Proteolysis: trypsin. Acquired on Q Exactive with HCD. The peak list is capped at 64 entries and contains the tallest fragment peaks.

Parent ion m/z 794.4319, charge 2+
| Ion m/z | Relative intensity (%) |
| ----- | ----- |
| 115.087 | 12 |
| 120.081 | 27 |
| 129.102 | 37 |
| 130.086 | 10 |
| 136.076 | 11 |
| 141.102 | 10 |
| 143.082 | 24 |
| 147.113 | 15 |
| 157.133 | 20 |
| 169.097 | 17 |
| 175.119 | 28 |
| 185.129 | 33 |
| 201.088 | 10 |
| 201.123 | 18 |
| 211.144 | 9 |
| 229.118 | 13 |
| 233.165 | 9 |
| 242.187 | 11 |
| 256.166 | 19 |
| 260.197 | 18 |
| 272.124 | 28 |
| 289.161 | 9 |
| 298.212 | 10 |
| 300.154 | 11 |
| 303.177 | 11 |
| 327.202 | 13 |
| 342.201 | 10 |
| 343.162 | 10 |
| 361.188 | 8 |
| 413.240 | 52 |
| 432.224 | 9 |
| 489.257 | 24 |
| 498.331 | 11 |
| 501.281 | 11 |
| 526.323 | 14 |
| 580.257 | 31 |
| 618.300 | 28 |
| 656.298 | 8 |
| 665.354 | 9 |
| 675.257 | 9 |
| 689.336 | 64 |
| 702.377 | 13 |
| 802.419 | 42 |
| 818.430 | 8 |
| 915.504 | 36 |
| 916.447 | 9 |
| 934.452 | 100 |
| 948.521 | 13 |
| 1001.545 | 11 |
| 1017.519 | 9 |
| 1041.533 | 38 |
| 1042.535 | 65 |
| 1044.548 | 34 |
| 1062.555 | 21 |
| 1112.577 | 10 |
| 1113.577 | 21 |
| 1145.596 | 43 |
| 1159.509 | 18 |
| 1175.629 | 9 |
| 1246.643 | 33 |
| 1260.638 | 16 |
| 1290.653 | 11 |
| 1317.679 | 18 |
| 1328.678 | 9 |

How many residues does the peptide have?
It has 14 residues.

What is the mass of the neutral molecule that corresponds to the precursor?
1586.849 Da, calculated as (m/z − 1.00728) × 2.

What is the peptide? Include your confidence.
ALLDLKPGDEFEIK [almost certain, 99%]

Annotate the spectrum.
mz,ion
120.081,F immonium
129.102,y1-H2O
130.086,y1-NH3
147.113,y1
157.133,a2
185.129,b2
242.187,y2-H2O
260.197,y2
298.212,b3
342.201,LLD internal
413.240,b4
498.331,a5
526.323,b5
665.354,y5
702.377,y12++
916.447,y8-H2O
934.452,y8
1044.548,y9-H2O
1062.555,y9
1175.629,y10
1290.653,y11
1328.678,b12

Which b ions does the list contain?
b2, b3, b4, b5 and b12.

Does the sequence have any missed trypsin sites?
None present.

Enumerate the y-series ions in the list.
y1, y2, y5, y8, y9, y10, y11 and y12.